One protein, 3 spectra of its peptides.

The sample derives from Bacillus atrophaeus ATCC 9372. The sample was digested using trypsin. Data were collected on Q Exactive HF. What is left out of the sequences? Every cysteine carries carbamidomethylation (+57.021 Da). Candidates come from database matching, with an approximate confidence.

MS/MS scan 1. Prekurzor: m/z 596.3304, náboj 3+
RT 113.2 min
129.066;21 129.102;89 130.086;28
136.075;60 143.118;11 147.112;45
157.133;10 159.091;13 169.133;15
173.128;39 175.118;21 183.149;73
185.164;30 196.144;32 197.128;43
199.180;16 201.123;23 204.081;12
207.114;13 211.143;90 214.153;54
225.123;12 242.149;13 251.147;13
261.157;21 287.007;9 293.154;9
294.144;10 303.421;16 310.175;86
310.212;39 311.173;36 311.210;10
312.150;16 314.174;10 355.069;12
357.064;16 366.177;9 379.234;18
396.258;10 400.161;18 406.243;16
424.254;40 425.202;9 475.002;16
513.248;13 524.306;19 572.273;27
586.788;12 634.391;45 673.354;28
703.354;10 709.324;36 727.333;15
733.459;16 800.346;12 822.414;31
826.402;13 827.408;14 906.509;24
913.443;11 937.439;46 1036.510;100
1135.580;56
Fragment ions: 147.112: y1, 310.175: y2, 425.202: y3, 572.273: y4, 709.324: y5, 822.414: y6, 937.439: y7, 1036.510: y8, 1135.580: y9, 673.354: y11++, 242.149: b2, 129.102: y1-H2O, 130.086: y1-NH3, 225.123: b2-NH3, 311.173: b3-H2O, 312.150: b3-NH3, 424.254: b4-H2O, 634.391: b6-H2O, 733.459: b7-H2O, 214.153: a2, 173.128: internal-IS-CO, 183.149: internal-IP-CO, 201.123: internal-IS, 211.143: internal-IP, 251.147: internal-IH, 310.212: internal-PLV, 366.177: internal-DIH, 400.161: internal-HFD, 513.248: internal-DIHF, 524.306: internal-PLVVD, 136.075: Y immonium
Candidate: QISIPLVVDIHFDYK
P(correct): 99%
Close rivals: none close

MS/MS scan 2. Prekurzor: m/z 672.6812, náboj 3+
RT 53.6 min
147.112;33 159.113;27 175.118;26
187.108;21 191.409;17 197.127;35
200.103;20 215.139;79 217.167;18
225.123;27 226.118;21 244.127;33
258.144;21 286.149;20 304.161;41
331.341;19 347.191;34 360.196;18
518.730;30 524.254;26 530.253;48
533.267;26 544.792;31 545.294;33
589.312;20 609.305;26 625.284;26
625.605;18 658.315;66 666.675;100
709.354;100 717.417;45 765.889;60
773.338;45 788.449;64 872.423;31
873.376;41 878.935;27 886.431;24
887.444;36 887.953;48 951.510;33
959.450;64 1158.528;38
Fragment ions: 147.112: y1, 347.191: y3, 589.312: y5, 717.417: y6, 788.449: y7, 951.510: y8, 544.792: y9++, 609.305: y10++, 709.354: y12++, 765.889: y13++, 887.444: y15++, 533.267: b9++, 258.144: y2-H2O, 878.935: y15-NH3++, 225.123: b2-H2O, 524.254: b9-H2O++, 215.139: a2, 666.675: precursor-H2O+++, 244.127: internal-DK, 545.294: y9++ 13C, 887.953: y15++ 13C
Candidate: EIDKLAEEHYAKLEAEK
P(correct): 99%
Close rivals: none close

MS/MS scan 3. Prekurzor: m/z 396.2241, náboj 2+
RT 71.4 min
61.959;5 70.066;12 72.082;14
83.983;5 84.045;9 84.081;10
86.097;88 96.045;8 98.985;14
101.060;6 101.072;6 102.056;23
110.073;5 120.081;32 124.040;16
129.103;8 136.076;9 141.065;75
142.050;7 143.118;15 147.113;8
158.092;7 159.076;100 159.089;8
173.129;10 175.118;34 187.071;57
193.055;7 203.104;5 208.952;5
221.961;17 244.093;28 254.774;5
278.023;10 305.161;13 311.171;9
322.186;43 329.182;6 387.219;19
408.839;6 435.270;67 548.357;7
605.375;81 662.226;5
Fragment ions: 175.118: y1, 322.186: y2, 435.270: y3, 548.357: y4, 605.375: y5, 187.071: b2, 244.093: b3, 158.092: y1-NH3, 305.161: y2-NH3, 159.076: a2, 387.219: precursor-H2O++, 84.045: E-H2O immonium, 86.097: L/I immonium, 102.056: E immonium, 120.081: F immonium
Candidate: GEGLLFR
P(correct): 99%
Close rivals: none close

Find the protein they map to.
4-hydroxy-3-methylbut-2-en-1-yl diphosphate synthase (flavodoxin) (ispG, A0ABM5LZ20).

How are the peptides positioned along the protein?
QISIPLVVDIHFDYK (76-90), GEGLLFR (323-329), EIDKLAEEHYAKLEAEK (349-365).

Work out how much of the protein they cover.
The peptides include 39 of the 370 residues of the protein (11%).